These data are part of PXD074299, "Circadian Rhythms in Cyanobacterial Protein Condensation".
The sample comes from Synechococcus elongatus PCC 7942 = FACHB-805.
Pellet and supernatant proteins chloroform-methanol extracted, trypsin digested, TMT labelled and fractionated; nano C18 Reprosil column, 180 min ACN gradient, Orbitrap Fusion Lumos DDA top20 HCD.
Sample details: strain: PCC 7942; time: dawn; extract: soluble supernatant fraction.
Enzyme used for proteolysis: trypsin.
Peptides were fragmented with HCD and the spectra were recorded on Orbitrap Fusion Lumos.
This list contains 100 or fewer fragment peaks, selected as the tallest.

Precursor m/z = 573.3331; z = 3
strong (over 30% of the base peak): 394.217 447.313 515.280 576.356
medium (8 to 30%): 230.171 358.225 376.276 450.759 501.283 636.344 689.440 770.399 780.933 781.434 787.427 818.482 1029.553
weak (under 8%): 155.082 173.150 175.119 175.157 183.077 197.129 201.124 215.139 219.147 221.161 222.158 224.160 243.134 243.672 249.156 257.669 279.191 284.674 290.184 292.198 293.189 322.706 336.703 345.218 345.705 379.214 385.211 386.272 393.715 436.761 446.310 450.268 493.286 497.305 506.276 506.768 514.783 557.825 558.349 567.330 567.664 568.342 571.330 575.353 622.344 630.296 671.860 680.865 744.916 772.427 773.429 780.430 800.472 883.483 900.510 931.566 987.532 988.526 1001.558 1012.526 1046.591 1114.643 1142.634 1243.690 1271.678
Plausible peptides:
1. [TMT6plex]-RQASDIEIEAK[TMT6plex]: 0.99
Modifications: a TMT 6/10/11-plex tag on the N-terminus and a TMT 6/10/11-plex tag on K11
Mass error: -0.1 ppm
Explained intensity: 78%
Bond coverage: 10 of 10
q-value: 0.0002
Organism: Synechococcus elongatus
Precursor neutral mass: 1716.977 Da
Order not shown by the fragments: none
Assigned peaks: 215.139 int IE-CO, 224.160 y_2^2+, 230.171 cleaved tag, 243.134 int IE, 249.156 b_2-NH3^2+, 257.669 b_2^2+, 284.674 b_3-NH3^2+, 293.189 b_3^2+, 336.703 b_4^2+, 376.276 y_1, 385.211 b_5-H2O^2+, 386.272 b_1, 394.217 b_5^2+, 447.313 y_2, 450.759 b_6^2+, 497.305 b_2-NH3, 506.276 b_7-H2O^2+, 506.768 b_7-NH3^2+, 515.280 b_7^2+, 558.349 y_3-H2O, 568.342 b_3-NH3, 576.356 y_3, 636.344 b_9^2+, 671.860 b_10^2+, 689.440 y_4, 770.399 b_5-NH3, 787.427 b_5, 800.472 y_5-H2O, 818.482 y_5, 883.483 b_6-NH3, 900.510 b_6, 931.566 y_6, 1001.558 a_7, 1012.526 b_7-NH3, 1029.553 b_7, 1046.591 y_7, 1114.643 a_8, 1142.634 b_8, 1243.690 a_9, 1271.678 b_9